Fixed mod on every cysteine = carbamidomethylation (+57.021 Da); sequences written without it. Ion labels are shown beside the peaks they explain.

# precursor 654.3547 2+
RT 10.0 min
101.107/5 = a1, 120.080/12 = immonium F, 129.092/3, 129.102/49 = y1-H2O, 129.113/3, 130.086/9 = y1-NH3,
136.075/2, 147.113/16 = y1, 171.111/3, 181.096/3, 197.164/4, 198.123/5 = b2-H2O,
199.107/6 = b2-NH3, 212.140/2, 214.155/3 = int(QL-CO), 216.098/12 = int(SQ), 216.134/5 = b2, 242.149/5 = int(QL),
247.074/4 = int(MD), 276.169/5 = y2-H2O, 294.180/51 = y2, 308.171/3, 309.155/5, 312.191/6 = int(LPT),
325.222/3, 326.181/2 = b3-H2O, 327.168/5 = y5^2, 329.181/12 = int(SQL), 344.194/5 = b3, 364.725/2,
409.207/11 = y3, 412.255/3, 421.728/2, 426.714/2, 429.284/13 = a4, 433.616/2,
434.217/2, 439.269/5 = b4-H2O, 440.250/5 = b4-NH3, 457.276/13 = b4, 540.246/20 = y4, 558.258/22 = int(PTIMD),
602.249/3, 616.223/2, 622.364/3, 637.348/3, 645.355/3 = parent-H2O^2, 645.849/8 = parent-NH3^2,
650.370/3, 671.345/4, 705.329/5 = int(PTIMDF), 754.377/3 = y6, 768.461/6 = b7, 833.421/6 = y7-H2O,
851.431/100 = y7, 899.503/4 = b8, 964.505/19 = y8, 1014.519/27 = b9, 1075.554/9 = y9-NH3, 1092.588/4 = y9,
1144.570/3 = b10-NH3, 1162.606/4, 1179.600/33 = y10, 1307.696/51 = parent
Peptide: KSQLPTIMDFK
How sure: very strong, 99%
Modified residues: none; Molecular formula: C59H98N14O17S; Calculated mass: 1306.6955 Da; Error: -0.5 ppm; Explained intensity: 90%; Cleavages seen: 10 of 10; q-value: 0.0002; Observed mass: 1306.695 Da; Order not fixed by the main ion series: none

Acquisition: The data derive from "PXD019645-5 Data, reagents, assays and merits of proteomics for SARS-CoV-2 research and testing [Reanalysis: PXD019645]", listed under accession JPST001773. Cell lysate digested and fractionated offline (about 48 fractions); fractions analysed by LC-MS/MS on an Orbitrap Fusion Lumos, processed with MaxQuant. Peptides were produced with trypsin as the protease. MS instrument: Orbitrap Fusion Lumos.